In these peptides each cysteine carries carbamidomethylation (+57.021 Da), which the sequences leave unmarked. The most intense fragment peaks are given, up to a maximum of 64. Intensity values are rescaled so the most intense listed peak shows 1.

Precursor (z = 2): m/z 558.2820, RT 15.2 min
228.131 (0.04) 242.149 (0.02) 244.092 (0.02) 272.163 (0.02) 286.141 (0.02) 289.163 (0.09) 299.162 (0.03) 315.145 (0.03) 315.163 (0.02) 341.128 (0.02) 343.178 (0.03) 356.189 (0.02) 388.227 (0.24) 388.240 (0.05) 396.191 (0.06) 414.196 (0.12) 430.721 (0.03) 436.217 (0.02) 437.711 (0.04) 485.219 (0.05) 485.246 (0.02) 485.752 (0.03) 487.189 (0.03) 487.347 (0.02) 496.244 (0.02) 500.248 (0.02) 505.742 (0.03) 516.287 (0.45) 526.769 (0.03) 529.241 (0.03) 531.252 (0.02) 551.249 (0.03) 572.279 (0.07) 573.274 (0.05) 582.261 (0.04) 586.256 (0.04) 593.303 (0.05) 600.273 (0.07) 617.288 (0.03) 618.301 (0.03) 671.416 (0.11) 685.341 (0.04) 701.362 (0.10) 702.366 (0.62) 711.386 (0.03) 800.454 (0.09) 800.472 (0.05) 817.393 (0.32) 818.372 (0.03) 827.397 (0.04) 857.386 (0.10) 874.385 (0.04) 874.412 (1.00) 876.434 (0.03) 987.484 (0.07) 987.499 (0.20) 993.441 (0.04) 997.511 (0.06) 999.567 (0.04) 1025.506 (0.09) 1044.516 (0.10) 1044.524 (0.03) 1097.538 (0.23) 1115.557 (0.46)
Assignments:
289.163,y2+ +NR
388.227,y3+ +V
516.287,y4+ +Q
702.366,y5+ +W
817.393,y6+ +D
874.412,y7+ +G
437.711,y7++
987.499,y8+ +L
1044.524,y9+ +G
242.149,b3+ +AGL
414.196,b5+ +GD
600.273,b6+ +W
827.397,b8+ +QV
685.341,y5-NH3+
343.178,y5-NH3++
857.386,y7-NH3+
485.246,y8-H2O++
396.191,b5-H2O+
582.261,b6-H2O+
572.279,a6+
1115.557,p+
228.131,QV internal
286.141,LGD internal
315.145,WQ internal
487.189,GDWQ internal
529.241,DWQV internal
485.752,y8-H2O++ M+1
Likeliest peptide: AGLGDWQVNR
Match confidence: secure, 99%
Modifications: none; Formula: C48H74N16O15; Theoretical neutral mass: 1114.5520 Da; Error: -2.2 ppm; Source protein: Alpha-galactosidase (Amuc_0855, B2UQF3); Position in protein: 349-358; Protein's organism: Akkermansia muciniphila; Observed mass: 1114.549 Da

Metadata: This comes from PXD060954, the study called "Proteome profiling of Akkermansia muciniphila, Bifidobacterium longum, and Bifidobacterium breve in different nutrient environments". The origin of the sample is Akkermansia muciniphila ATCC BAA-835. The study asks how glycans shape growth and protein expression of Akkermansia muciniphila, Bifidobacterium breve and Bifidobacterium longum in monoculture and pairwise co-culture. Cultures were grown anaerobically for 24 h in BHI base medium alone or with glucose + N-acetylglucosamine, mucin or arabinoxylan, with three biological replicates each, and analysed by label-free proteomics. Proteolysis was carried out with trypsin. Acquisition was done on timsTOF Pro.